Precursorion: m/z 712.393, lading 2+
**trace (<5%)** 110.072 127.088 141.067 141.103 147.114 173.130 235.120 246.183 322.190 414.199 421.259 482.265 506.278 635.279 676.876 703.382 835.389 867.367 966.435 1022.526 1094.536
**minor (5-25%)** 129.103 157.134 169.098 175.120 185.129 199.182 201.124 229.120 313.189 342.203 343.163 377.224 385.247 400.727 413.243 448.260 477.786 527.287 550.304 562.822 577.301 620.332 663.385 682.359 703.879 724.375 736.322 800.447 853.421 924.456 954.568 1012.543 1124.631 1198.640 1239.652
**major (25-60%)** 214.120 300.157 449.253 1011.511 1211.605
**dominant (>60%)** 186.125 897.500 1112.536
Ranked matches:
1. ALDLNPHLEVFR - 99%
Modifications: none | Monoisotopic mass: 1422.7619 Da | Intensity explained: 40% | Cleavages seen: 11 of 11 | From protein: Chaperone protein HtpG (htpG, A0A4P6HHB8) | Precursor neutral mass: 1422.771 Da | Peptide ends: one end was not made by the enzyme | Stretches of unproven order: none
Annotation: 110.072 -> imm H, 157.134 -> a2+, 175.120 -> y1+, 185.129 -> b2+, 300.157 -> b3+, 322.190 -> y2+, 342.203 -> int. LDL, 343.163 -> int. DLN, 385.247 -> a4+, 400.727 -> y6++, 413.243 -> b4+, 421.259 -> y3+, 449.253 -> y7++, 506.278 -> y8++, 527.287 -> b5+, 550.304 -> y4+, 562.822 -> y9++, 620.332 -> y10++, 663.385 -> y5+, 676.876 -> y11++, 703.382 -> prec-H2O++, 703.879 -> prec-NH3++, 800.447 -> y6+, 897.500 -> y7+, 1124.631 -> y9+, 1239.652 -> y10+

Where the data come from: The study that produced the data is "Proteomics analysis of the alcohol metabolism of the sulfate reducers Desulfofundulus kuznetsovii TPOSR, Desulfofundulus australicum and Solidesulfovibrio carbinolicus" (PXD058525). Protease: trypsin. MS2 spectra: HCD, acquired on Orbitrap Exploris 480.